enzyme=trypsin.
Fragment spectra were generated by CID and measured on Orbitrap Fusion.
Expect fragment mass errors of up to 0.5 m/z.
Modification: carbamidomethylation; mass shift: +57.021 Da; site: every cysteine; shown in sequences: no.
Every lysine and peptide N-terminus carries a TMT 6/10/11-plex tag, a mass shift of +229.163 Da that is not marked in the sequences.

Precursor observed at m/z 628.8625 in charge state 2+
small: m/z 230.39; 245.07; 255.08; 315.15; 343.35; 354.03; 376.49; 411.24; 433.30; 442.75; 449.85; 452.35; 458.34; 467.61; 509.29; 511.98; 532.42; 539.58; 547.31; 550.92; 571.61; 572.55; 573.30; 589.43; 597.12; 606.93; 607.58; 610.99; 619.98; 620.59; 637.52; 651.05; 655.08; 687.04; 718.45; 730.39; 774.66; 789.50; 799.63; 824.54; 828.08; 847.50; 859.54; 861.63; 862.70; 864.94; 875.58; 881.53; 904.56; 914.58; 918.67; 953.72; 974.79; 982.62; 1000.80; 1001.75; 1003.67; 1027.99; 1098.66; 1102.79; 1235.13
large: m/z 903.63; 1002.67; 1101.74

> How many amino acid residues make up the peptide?
Number of residues: 9.

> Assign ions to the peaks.
ion	m/z
b8	1101.74
b7	1002.67
b6	903.63
y7	799.63
b5	789.50
b8 iso1	1102.79
b4	718.45
b1	343.35
b2	458.34
b6 iso1	904.56
precursor-H2O++	619.98
y8	914.58
a6	875.58
y2	255.08
b7 iso1	1003.67

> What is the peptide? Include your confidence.
LDLFANVVH, probability 0.99

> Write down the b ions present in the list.
b1, b2, b4, b5, b6, b7 and b8.

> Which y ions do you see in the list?
y2, y7 and y8.

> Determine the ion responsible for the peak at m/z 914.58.
The peak at m/z 914.58 comes from y8, that is, the last 8 residues (DLFANVVH), charge 1+.

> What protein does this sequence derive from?
Isocitrate dehydrogenase [NAD] subunit, mitochondrial (Idh3b, Q91VA7), residues 135 to 143.